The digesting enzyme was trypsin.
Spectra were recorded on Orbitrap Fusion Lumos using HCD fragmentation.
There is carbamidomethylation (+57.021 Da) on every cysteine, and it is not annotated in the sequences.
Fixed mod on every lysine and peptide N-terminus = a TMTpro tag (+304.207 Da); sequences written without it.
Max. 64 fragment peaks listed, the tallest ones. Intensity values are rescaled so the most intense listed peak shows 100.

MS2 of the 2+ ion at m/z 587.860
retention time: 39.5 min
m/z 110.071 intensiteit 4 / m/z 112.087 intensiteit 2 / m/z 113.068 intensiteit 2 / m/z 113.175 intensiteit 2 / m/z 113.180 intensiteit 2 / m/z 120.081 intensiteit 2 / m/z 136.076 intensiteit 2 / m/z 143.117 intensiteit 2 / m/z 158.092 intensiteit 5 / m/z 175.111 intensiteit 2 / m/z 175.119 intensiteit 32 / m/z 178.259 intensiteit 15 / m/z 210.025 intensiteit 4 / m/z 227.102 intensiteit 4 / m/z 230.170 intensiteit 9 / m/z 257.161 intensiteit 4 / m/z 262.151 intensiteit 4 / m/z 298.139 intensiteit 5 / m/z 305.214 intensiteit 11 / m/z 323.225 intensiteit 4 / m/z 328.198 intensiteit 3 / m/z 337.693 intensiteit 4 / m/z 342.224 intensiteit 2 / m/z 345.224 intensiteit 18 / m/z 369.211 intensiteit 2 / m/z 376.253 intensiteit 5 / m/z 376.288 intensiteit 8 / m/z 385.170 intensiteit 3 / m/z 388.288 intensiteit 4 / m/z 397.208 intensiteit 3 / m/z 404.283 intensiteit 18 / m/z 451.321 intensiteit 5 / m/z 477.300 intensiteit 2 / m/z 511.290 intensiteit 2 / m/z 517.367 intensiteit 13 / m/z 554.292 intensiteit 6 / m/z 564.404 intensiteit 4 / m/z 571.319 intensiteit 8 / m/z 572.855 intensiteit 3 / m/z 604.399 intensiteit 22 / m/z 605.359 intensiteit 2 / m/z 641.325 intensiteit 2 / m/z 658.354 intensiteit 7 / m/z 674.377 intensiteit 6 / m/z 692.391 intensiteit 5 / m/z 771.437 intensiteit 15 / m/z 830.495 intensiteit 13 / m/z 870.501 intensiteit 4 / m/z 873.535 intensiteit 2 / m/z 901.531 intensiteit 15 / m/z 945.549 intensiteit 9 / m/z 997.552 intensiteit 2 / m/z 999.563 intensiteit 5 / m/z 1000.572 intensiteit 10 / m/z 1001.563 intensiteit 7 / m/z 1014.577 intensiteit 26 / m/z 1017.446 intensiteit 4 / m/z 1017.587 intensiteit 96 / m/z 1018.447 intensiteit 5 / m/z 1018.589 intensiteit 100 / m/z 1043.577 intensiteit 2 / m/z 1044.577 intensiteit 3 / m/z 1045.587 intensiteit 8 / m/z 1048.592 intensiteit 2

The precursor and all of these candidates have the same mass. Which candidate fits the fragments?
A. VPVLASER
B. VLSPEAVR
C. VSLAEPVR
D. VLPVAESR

B, i.e. VLSPEAVR.

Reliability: almost certain, 99%
Peaks accounted for: 112.087 -> immonium R-NH3, 158.092 -> y1-NH3+, 175.119 -> y1+, 257.161 -> y2-NH3+, 298.139 -> PEA internal, 305.214 -> whole tag, 328.198 -> y3-NH3+, 345.224 -> y3+, 376.288 -> a1+, 385.170 -> SPEA internal, 397.208 -> PEAV internal, 404.283 -> b1+, 517.367 -> b2+, 554.292 -> y5-NH3+, 571.319 -> y5+, 604.399 -> b3+, 641.325 -> y6-NH3+, 658.354 -> y6+, 771.437 -> y7+, 830.495 -> b5+, 873.535 -> a6+, 901.531 -> b6+